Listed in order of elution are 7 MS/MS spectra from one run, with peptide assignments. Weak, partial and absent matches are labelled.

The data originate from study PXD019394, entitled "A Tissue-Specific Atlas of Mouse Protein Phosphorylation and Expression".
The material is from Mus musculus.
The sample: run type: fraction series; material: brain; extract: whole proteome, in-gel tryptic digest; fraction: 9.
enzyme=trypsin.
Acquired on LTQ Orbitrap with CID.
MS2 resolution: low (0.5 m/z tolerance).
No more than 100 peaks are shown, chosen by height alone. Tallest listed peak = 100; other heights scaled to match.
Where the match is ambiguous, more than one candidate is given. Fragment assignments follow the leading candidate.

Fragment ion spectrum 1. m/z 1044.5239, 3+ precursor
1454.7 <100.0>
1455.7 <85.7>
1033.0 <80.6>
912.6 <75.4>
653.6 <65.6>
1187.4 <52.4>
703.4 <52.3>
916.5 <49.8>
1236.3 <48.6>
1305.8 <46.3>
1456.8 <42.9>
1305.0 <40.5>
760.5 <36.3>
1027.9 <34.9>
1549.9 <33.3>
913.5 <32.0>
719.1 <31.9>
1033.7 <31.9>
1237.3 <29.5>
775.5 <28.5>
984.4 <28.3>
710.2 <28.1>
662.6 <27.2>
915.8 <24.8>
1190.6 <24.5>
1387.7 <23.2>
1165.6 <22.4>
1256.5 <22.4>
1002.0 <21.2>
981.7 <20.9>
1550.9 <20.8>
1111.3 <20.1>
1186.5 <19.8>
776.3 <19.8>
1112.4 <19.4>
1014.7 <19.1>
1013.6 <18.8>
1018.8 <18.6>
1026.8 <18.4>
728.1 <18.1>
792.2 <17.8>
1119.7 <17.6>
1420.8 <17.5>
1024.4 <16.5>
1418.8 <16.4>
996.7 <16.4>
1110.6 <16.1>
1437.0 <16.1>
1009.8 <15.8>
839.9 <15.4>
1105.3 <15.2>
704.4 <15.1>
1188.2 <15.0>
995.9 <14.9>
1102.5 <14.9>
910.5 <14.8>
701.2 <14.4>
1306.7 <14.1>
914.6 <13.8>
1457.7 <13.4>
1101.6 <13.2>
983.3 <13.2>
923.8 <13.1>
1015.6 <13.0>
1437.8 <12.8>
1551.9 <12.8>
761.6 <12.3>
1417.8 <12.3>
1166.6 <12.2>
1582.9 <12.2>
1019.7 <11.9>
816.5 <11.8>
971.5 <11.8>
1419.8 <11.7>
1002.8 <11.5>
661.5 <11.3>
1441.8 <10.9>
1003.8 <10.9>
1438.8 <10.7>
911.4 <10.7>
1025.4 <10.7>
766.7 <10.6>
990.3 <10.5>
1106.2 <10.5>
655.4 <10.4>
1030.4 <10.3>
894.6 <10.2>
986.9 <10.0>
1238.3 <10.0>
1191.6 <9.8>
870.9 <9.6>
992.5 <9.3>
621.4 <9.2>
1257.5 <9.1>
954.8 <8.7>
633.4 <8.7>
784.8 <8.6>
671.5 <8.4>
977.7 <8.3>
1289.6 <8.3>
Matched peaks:
621.4 y_5
912.6 y_8 +PGH
1013.6 y_9 +T
1454.7 y_13
1582.9 y_14 +K
984.4 y_18++
1105.3 y_20++ +LE
1236.3 y_22++ +VY
1305.0 y_23++ +H
760.5 b_7
1165.6 b_10 +YLE
662.6 b_12++ +GT
719.1 b_13++ +L
1549.9 b_14 +L
775.5 b_14++
1110.6 b_20++
1256.5 b_23++ +PGH
792.2 y_14++ or b_22+++
761.6 b_7 isotope
913.5 y_8 isotope
1166.6 b_10 isotope
1455.7 y_13 isotope
1550.9 b_14 isotope
Call: ALSDHHVYLEGTLLKPNMVTPGHAC(pam)TQK
Est. probability: 70%

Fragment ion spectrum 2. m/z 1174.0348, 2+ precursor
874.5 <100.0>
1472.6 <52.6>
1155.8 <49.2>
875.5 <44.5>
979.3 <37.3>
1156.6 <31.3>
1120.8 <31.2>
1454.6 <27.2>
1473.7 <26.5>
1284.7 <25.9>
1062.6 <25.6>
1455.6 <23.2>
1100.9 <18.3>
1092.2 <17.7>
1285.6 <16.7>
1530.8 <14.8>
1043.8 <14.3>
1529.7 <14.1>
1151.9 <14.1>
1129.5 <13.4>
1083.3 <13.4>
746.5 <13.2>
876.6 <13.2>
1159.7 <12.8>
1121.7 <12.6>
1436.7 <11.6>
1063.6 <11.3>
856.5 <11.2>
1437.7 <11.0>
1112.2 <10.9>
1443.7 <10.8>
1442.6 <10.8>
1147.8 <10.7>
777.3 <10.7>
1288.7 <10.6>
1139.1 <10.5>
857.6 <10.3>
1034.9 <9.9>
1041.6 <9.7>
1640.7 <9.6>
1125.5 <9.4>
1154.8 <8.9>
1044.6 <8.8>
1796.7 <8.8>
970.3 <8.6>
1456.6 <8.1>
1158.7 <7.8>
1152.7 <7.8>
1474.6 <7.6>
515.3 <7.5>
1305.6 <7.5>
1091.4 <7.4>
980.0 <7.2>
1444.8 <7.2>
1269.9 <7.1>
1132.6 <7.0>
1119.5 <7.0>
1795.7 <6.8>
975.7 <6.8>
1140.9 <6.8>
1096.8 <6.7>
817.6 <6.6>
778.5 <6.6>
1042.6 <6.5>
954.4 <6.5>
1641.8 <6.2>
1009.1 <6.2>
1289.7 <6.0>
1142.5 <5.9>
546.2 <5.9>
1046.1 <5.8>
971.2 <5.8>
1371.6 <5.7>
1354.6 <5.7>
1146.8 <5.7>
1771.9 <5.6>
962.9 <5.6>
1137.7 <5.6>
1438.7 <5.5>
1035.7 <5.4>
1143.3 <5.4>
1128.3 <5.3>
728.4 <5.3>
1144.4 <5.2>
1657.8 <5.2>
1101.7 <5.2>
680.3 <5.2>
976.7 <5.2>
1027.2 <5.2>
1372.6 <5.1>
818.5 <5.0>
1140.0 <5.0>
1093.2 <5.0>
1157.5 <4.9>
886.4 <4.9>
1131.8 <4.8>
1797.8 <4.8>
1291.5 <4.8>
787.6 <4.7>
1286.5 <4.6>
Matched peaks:
680.3 y_5
777.3 y_6 +P
874.5 y_7 +P
975.7 y_8 +T
1062.6 y_9 +S
1305.6 y_11 +QD
1442.6 y_12 +H
1529.7 y_13 +S
1771.9 y_15 +LQ(deam)
979.3 y_16++ +W
1372.6 b_11
1473.7 b_12 +T
1796.7 b_15 +PPE
856.5 y_7-H2O
1159.7 y_10-H2O
1288.7 y_11-NH3
1640.7 y_14-H2O
1354.6 b_11-H2O
778.5 y_6 isotope
875.5 y_7 isotope
976.7 y_8 isotope
1063.6 y_9 isotope
1289.7 y_11-NH3 isotope
1443.7 y_12 isotope
1474.6 b_12 isotope
1530.8 y_13 isotope
1797.8 b_15 isotope
Call: YPEWLQ(deam)SHQDSTPPEQFEK
Est. probability: 45%
Close rivals: YPEWLQSHQDSTPPEQFEK at M+1, probability 25%; YPEWLQSHQ(deam)DSTPPEQFEK, probability 15%

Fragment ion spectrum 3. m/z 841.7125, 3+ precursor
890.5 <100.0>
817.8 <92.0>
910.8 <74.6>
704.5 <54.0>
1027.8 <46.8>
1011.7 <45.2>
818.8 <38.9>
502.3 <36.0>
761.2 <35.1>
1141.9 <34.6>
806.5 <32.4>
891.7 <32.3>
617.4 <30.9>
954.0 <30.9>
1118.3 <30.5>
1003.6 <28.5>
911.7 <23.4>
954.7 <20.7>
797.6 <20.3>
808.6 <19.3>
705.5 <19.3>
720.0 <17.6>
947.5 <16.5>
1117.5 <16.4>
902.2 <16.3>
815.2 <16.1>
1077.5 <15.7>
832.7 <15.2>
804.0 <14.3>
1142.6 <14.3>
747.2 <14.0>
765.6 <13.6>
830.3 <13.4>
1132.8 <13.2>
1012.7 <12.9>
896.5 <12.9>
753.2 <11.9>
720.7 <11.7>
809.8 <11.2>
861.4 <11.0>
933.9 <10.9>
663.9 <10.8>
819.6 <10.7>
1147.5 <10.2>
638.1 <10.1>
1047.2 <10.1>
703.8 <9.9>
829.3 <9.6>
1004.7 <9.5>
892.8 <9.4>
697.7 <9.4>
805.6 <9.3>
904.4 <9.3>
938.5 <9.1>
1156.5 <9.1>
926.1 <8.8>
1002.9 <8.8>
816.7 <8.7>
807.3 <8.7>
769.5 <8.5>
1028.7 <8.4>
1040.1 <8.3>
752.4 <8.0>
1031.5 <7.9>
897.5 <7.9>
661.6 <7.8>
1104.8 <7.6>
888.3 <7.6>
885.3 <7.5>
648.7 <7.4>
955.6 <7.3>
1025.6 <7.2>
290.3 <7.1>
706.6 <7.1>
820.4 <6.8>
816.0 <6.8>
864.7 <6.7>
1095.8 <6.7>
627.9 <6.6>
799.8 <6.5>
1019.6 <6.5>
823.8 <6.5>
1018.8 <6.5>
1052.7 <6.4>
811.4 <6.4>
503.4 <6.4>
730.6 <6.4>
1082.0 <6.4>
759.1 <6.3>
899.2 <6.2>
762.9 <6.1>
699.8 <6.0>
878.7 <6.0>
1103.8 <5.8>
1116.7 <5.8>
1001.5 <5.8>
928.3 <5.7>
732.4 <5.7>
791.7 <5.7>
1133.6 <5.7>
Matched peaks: -
Call: no confident match

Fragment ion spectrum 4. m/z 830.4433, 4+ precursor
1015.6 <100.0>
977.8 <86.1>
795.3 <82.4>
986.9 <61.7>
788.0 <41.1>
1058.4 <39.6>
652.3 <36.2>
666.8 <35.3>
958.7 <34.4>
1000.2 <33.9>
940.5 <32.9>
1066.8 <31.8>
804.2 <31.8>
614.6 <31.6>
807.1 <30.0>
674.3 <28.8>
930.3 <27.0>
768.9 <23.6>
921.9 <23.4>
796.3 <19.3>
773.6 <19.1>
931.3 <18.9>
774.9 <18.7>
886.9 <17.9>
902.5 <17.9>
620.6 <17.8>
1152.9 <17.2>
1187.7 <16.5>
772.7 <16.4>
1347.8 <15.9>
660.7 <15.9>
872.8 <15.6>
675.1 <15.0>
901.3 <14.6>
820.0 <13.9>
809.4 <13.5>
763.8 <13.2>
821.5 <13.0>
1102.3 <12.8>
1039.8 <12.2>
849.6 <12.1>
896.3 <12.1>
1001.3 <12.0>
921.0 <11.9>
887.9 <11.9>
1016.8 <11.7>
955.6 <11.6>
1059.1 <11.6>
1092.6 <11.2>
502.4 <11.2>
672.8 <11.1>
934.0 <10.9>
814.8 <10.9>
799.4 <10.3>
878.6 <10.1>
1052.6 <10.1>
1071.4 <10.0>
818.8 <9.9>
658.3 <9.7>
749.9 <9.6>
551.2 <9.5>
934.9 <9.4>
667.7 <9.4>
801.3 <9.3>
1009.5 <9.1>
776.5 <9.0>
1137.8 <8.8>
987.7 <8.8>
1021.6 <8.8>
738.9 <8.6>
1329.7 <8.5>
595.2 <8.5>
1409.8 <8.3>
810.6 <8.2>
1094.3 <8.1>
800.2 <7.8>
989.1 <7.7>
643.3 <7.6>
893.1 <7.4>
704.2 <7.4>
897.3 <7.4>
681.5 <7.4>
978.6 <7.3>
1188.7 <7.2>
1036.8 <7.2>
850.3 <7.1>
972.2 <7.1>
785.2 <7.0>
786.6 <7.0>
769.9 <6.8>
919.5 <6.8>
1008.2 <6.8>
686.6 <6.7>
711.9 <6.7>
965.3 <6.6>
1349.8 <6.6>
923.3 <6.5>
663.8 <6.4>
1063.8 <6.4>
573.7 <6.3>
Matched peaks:
502.4 y_4
686.6 y_6 +AL
773.6 y_7 +S
958.7 y_10 +GGA
1015.6 y_11 +G
1187.7 y_13 +N(deam)G
1347.8 y_14 +C(cam)
930.3 b_18++
986.9 b_19++ +I
1066.8 b_20++ +C(cam)
1152.9 b_22++ +N(deam)G
788.0 b_23+++ +G
807.1 b_24+++ +G
1329.7 y_14-H2O
977.8 b_30+++ or b_19-H2O++
1016.8 y_11 isotope
1188.7 y_13 isotope
Call: IVVHMAHALKPGEFGLASIC(cam)N(deam)GGGGASALLIEK
Est. probability: 25%
Close rivals: IVVHMAHALKPGEFGLASIC(cam)NGGGGASALLIEK at M+1, probability 10%

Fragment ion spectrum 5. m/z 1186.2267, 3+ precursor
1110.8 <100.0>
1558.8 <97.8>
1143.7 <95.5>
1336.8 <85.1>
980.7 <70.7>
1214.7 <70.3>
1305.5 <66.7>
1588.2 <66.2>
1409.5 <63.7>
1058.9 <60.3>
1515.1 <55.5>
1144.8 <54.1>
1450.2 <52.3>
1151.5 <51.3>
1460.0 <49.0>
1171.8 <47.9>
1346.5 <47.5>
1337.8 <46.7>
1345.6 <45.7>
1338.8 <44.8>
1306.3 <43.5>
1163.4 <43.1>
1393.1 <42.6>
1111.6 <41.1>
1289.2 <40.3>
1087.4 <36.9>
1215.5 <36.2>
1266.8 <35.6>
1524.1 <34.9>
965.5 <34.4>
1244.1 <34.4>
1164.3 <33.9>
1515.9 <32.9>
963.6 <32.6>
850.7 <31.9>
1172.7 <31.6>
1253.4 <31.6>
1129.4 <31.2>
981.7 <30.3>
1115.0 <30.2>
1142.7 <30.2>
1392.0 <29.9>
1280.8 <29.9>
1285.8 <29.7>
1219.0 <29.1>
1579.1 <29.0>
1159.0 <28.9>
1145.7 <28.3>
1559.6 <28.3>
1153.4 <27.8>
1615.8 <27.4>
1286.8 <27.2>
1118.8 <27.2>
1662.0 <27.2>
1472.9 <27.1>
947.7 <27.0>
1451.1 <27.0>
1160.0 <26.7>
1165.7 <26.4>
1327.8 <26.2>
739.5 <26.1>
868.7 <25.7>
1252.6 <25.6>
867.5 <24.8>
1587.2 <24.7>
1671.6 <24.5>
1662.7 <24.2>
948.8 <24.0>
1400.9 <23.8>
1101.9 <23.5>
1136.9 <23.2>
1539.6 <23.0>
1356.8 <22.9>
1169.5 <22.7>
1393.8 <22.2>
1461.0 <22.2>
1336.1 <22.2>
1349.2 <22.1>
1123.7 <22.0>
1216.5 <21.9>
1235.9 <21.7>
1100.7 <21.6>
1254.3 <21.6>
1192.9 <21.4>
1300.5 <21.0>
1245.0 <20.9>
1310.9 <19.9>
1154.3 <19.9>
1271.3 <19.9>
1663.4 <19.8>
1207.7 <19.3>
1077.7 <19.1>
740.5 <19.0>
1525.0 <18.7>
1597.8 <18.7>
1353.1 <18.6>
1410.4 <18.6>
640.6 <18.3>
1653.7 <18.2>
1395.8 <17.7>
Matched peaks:
739.5 y_6
867.5 y_7 +Q
980.7 y_8 +I
1143.7 y_9 +Y
1214.7 y_10 +A
1285.8 y_11 +A
1356.8 y_12 +A
1192.9 y_21++
1671.6 y_29++
640.6 b_6
947.7 b_8 +C(cam)F
1336.8 b_11 +PEY
1136.9 b_20++
1207.7 b_22++ +AA
1289.2 b_23++ +Y
1345.6 b_24++ +I
1597.8 b_28++
1472.9 b_13-H2O
981.7 y_8 isotope
1144.8 y_9 isotope
1215.5 y_10 isotope
1286.8 y_11 isotope
1337.8 b_11 isotope
Call: KSPLTIC(cam)FPEYPGSN(deam)TYEDAAAYIQTQFESK
Est. probability: 90%

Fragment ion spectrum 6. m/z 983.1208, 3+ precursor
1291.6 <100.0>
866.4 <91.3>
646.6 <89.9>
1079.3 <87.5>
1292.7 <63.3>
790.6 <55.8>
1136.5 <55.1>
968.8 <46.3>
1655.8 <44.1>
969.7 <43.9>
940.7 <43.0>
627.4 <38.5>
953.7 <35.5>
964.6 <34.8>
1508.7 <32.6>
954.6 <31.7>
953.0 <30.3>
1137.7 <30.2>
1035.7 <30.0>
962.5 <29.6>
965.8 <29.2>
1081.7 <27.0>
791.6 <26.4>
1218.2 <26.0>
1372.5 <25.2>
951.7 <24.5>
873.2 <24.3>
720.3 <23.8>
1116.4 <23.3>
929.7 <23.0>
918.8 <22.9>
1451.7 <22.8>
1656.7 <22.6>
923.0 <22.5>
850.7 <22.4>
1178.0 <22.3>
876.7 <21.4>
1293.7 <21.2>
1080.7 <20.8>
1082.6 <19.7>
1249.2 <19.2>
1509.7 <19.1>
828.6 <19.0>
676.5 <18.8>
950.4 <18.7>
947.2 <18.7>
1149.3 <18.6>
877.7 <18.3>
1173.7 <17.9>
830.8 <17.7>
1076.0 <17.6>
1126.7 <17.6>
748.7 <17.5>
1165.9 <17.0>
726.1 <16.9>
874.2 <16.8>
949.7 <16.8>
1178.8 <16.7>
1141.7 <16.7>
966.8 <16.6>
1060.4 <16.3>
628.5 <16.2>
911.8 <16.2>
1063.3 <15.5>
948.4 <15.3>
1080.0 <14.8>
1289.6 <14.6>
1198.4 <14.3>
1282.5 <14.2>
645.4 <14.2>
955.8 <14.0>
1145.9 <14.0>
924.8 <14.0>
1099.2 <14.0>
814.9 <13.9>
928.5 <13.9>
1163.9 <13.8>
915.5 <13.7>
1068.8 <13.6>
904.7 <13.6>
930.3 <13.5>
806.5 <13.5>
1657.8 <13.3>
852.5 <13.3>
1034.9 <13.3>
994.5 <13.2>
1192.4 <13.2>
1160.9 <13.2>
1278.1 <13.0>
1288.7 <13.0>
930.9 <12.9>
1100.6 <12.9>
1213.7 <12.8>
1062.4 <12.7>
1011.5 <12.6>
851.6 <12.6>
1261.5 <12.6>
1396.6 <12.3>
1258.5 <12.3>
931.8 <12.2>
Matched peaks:
627.4 y_5
790.6 y_6 +Y
953.7 y_7 +Y
830.8 y_13++
940.7 y_15++ +GY
968.8 y_16++ +G
1034.9 y_17++ +M
1063.3 y_18++ +G
1136.5 y_19++ +F
1218.2 y_20++ +Y
676.5 b_6
1011.5 b_9 +FGM
1288.7 b_12 +GGY
1451.7 b_13 +Y
1508.7 b_14 +G
1655.8 b_15 +F
828.6 b_15++
1079.3 b_19++
628.5 y_5 isotope
791.6 y_6 isotope
1509.7 b_14 isotope
1656.7 b_15 isotope
Call: VGNIEYFGMGGYYGFPLQ(deam)YYPYYGK
Est. probability: 90%

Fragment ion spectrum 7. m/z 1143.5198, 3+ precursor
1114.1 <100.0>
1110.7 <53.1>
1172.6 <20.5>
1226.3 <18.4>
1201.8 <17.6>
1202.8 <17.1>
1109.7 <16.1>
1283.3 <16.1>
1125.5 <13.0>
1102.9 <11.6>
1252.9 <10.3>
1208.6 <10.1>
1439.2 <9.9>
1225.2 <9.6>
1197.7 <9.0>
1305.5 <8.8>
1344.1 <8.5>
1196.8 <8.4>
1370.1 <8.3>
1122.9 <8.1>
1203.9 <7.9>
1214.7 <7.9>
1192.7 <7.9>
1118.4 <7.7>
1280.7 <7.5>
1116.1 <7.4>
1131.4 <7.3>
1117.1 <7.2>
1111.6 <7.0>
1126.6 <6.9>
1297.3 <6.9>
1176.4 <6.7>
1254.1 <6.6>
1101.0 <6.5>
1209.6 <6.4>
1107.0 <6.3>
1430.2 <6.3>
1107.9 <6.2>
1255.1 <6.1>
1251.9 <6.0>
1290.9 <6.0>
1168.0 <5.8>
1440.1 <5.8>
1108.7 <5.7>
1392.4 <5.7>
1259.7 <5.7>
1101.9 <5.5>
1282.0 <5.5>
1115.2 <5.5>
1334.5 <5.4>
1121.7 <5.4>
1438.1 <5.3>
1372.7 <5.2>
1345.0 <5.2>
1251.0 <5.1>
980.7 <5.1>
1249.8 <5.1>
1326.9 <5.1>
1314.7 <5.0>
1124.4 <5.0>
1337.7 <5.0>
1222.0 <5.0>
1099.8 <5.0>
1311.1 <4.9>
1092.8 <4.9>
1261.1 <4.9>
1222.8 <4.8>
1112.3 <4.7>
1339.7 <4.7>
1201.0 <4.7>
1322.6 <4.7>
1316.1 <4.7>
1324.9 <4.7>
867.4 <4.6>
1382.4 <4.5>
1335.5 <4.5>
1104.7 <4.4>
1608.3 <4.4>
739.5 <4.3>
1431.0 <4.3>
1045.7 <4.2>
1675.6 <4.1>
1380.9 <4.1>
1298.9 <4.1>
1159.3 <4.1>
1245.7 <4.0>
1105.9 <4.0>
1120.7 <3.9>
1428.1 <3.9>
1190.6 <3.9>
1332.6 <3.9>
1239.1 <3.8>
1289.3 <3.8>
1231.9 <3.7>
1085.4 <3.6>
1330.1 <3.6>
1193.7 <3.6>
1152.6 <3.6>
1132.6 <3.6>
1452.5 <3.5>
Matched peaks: -
Call: none found